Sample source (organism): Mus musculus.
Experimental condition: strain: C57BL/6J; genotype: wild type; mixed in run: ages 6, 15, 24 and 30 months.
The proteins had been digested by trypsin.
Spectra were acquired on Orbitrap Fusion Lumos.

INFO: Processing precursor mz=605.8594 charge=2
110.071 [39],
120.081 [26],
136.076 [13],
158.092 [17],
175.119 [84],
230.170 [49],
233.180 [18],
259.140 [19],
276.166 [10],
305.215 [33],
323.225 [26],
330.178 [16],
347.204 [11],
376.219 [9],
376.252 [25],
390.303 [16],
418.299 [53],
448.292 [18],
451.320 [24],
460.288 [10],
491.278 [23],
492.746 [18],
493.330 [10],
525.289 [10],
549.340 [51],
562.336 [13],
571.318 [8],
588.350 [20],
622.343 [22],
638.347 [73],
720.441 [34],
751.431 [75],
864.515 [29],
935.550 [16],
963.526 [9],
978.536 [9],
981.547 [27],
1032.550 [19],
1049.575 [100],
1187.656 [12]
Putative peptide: [+304.2071]-GEFILATR 99%
Modifications: a TMTpro tag on the N-terminus; Precursor mass error: +0.0 ppm; Explained intensity: 44%; Backbone bonds with an ion: 6 of 7; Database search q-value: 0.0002; Protein: Palmitoyltransferase ZDHHC6 (Zdhhc6, Q9CPV7); Observed mass: 1209.704 Da
Fragment ions: 175.119 -> y1 | 276.166 -> y2 | 347.204 -> y3 | 460.288 -> y4 | 720.441 -> y6 | 491.278 -> b2 | 638.347 -> b3 | 751.431 -> b4 | 864.515 -> b5 | 935.550 -> b6 | 158.092 -> y1-NH3 | 259.140 -> y2-NH3 | 330.178 -> y3-NH3 | 120.081 -> imm. F | 305.215 -> cleaved tag